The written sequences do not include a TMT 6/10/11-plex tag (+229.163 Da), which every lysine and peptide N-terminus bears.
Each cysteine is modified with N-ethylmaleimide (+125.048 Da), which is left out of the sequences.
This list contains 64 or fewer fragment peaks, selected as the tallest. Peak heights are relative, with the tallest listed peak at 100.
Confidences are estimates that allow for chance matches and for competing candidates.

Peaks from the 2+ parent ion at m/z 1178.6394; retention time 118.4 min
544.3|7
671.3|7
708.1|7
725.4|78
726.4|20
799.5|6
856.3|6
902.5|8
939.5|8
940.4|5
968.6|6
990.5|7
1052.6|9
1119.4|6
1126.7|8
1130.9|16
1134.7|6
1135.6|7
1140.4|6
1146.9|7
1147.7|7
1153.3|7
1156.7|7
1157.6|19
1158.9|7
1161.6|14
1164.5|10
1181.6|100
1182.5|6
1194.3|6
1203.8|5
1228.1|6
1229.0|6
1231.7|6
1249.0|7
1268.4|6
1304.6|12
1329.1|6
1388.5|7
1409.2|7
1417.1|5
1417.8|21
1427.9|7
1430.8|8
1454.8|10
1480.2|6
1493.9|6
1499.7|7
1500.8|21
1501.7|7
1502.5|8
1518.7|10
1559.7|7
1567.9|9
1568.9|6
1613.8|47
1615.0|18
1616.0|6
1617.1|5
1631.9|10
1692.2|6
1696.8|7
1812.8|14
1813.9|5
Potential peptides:
* DLTTELSWELTIPPEVQR, 90%
Elemental formula: C103[13C]4H171N24[15N]O34
Matched intensity: 60%
Backbone bonds with an ion: 8 of 17
Protein match: ER membrane protein complex subunit 1 (Emc1, Q8C7X2)
Order not fixed by the main ion series: D1-T4, S7-W8, P13-R18
Assigned peaks: y6 = 725.4; y6+i = 726.4; b6 = 902.5; y8 = 939.5; y8+i = 940.4; y9 = 1052.6; b8-H2O = 1157.6; y10-NH3 = 1164.5; y10 = 1181.6; y10+i = 1182.5; b9 = 1304.6; b10 = 1417.8; y12 = 1454.8; b11-H2O = 1500.8; b11-H2O+i = 1501.7; b11 = 1518.7; y13 = 1567.9; y13+i = 1568.9; b12-H2O = 1613.8; b12-H2O+i = 1615.0; b12 = 1631.9; y14 = 1696.8

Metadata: The sample was prepared from Mus musculus. The sample was digested using trypsin. Instrument and fragmentation method: LTQ Orbitrap Velos, CID. Fragment masses are of low resolution, good to about 0.5 m/z.